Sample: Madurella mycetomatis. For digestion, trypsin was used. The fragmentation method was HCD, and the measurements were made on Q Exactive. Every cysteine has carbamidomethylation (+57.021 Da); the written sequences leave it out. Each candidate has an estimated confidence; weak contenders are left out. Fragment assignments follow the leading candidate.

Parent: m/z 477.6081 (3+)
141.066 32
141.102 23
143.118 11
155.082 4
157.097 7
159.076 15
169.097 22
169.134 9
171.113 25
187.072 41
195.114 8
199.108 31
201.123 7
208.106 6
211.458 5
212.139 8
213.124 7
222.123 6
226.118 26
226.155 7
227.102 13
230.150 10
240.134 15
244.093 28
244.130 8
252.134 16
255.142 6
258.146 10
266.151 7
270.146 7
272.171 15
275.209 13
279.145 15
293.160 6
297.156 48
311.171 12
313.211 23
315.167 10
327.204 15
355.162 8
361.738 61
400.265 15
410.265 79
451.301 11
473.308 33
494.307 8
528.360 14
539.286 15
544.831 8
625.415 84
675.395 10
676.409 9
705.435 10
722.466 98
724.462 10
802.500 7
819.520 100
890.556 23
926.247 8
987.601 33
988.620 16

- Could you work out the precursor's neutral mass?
  1429.802 Da = 3 × (m/z − 1.00728).

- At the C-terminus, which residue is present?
  Residue: arginine (R).

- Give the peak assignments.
  141.102 is int. PA-CO | 157.097 is int. GV | 159.076 is a2 | 169.097 is int. PA | 171.113 is int. TP-CO | 187.072 is b2 | 195.114 is int. PP | 199.108 is int. TP | 201.123 is int. VT | 226.155 is int. PK | 240.134 is int. GVT-H2O | 244.093 is b3 | 252.134 is int. TPA-H2O | 255.142 is y2-NH3 | 258.146 is int. GVT | 266.151 is int. PAP | 270.146 is int. TPA | 272.171 is y2 | 313.211 is y5^2 | 361.738 is y6^2 | 400.265 is y3 | 410.265 is y7^2 | 451.301 is int. PPKK | 494.307 is y9^2 | 528.360 is y4 | 544.831 is y10^2 | 625.415 is y5 | 705.435 is y6-NH3 | 722.466 is y6 | 802.500 is y7-NH3 | 819.520 is y7 | 890.556 is y8 | 987.601 is y9

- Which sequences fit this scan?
  ADGVTPAPPPKKPR, very strong

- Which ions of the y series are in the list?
  y2, y3, y4, y5, y6, y7, y8, y9 and y10.

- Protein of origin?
  NADH:ubiquinone reductase (non-electrogenic) (MMYC01_207624, A0A175VVH3), residues 61 to 74.

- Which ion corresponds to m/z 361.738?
  m/z 361.738 is labelled y6^2, which refers to the last 6 residues (PPKKPR), charge 2+.